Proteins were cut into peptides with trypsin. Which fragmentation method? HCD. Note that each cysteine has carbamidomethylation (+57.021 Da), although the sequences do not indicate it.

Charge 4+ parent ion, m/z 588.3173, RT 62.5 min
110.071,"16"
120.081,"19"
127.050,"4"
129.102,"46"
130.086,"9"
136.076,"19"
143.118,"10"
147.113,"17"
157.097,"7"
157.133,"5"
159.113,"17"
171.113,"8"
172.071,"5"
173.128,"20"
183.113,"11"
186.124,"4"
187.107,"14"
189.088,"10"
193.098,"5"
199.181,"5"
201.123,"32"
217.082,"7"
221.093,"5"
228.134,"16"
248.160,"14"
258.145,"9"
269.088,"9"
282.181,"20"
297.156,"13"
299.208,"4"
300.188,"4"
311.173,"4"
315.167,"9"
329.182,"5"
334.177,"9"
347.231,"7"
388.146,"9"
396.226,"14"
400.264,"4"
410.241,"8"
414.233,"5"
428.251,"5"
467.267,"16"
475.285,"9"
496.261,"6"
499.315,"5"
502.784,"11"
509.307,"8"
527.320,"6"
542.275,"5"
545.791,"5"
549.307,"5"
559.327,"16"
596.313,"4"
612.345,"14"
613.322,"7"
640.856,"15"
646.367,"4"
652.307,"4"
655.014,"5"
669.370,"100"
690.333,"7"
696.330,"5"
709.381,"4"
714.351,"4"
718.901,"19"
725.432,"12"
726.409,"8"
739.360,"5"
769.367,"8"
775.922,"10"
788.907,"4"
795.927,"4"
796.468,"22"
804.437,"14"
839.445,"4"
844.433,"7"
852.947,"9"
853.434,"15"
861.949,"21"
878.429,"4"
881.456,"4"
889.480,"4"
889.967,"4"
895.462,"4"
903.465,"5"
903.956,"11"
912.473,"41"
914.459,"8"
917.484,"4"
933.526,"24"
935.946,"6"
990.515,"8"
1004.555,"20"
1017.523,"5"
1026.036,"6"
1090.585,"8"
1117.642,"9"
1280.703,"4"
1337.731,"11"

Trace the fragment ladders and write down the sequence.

The neutral mass is 2349.240 Da for the 4+ precursor at m/z 588.3173.

y series, read from the C-terminus, starting from water plus a proton (19.018):
y1 147.113: +128.095 = K
y2 248.160: +101.047 = T
y3 347.231: +99.071 = V
y4 475.285: +128.054 = Q
y5 612.345: +137.060 = H
y6 725.432: +113.087 = L/I
y7 796.468: +71.036 = A
y8 933.526: +137.058 = H
y9 1004.555: +71.029 = A
y10 1117.642: +113.087 = L/I
y11 1280.703: +163.061 = Y
y12 1337.731: +57.028 = G
Step from the last y ion to MH+: 1012.52 = a gap (residues unknown)

Reading from the N-terminal end, the b series starts at a proton (1.007):
b2 201.123: +200.116 = a gap (could be L/I + S, or T + V, in either order)
b3 300.188: +99.065 = V
b(n) 428.251: +128.063 = a gap (could be Q, or A + G, in either order)
b(n) 527.320: +99.069 = V
b(n) 914.459: +387.139 = a gap (residues unknown)

Joining the ladders at b 914.459 and y 1337.731: 99.06 = V

From these steps alone: <gap 200.116>V<gap 128.063>V<gap 387.139>VGYLAHALHQVTK. Leu and Ile weigh the same, so both are written L.

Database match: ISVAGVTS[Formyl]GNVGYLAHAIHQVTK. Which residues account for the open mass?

- IS: calculated 200.116, observed 200.116
- AG: calculated 128.059, observed 128.063
- TS[Formyl]GN: calculated 387.139, observed 387.139
Whole peptide: calculated 2349.244 Da, measured 2349.240.

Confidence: strong
What each peak is: 110.071 [imm. H] | 129.102 [y1-H2O] | 130.086 [y1-NH3] | 136.076 [imm. Y] | 143.118 [internal VA-CO] | 147.113 [y1] | 157.097 [internal GV] | 159.113 [internal SV-CO] | 171.113 [internal VA] | 172.071 [internal GN] | 173.128 [a2] | 183.113 [b2-H2O] | 187.107 [internal SV] | 189.088 [internal TS[Formyl]-CO] | 193.098 [internal GY-CO] | 201.123 [b2] | 217.082 [internal TS[Formyl]] | 221.093 [internal GY] | 228.134 [internal QV] | 248.160 [y2] | 258.145 [internal SVA] | 282.181 [b3-H2O] | 300.188 [b3] | 311.173 [internal QVT-H2O] | 315.167 [internal SVAG] | 329.182 [internal QVT] | 334.177 [internal GYL] | 347.231 [y3] | 388.146 [internal TS[Formyl]GN] | 410.241 [b5-H2O] | 428.251 [b5] | 467.267 [y8++] | 475.285 [y4] | 502.784 [y9++] | 509.307 [b6-H2O] | 527.320 [b6] | 559.327 [y10++] | 612.345 [y5] | 640.856 [y11++] | 669.370 [y12++] | 718.901 [y13++] | 725.432 [y6] | 775.922 [y14++] | 795.927 [y15-NH3++] | 796.468 [y7] | 804.437 [y15++] | 852.947 [y16-H2O++] | 853.434 [y16-NH3++] | 861.949 [y16++] | 903.465 [y17-H2O++] | 903.956 [y17-NH3++] | 912.473 [y17++] | 914.459 [b10] | 933.526 [y8] | 990.515 [y19++] | 1004.555 [y9] | 1017.523 [y20-NH3++] | 1026.036 [y20++] | 1117.642 [y10] | 1280.703 [y11] | 1337.731 [y12]